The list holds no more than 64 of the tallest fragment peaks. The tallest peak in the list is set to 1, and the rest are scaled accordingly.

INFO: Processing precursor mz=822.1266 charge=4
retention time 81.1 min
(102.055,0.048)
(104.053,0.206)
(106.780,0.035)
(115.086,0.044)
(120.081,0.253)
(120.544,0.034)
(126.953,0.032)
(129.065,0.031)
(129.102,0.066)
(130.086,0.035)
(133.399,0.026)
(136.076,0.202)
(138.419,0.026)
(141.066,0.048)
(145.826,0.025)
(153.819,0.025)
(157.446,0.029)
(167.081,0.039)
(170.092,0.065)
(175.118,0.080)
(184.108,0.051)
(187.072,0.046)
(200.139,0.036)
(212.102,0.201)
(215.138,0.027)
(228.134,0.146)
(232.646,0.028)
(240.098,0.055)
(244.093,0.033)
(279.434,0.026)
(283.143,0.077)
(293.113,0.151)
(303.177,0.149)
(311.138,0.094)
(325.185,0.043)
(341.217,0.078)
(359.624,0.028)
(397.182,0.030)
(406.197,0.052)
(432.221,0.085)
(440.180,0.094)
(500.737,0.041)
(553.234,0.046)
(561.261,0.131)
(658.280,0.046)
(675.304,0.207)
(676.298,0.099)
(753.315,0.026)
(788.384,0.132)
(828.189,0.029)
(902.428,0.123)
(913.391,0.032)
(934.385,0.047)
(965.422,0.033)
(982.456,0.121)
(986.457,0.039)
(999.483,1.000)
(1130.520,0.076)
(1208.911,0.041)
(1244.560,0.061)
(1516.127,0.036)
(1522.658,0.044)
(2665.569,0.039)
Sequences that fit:
- ADN[Deamidated]NFNKEQQNAFYEILNMPNLNEEQR with an M+1 precursor - 80%
Peak annotations:
999.483	y8
120.081	imm(F)
675.304	y5
104.053	imm(M)
136.076	imm(Y)
212.102	internal-PN
293.113	internal-YE
303.177	y2
228.134	internal-LN
788.384	y6
561.261	y4
902.428	y7
982.456	y8-NH3
311.138	internal-FY
440.180	internal-FYE
432.221	y3
175.118	y1
341.217	internal-ILN
283.143	internal-FY-CO
1130.520	y9
1244.560	y10
406.197	internal-YEI
184.108	internal-PN-CO
102.055	imm(E)
934.385	b8
187.072	b2
658.280	y5-NH3
1522.658	b13
325.185	internal-PNL
200.139	internal-LN-CO
244.093	internal-NE
753.315	b13-NH3++

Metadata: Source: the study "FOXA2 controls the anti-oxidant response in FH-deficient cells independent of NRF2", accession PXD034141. The material is from Mus musculus. The sample: strain: Fh1-/- clone 1 cell line; material: cells; genotype: Fh1 knockout; treatment: normal IgG pull-down; time: 48 hours culture; extract: RIME immunoprecipitation, on-bead tryptic digest. For digestion, trypsin was used. Tandem mass spectra were obtained on Q Exactive HF by means of HCD fragmentation.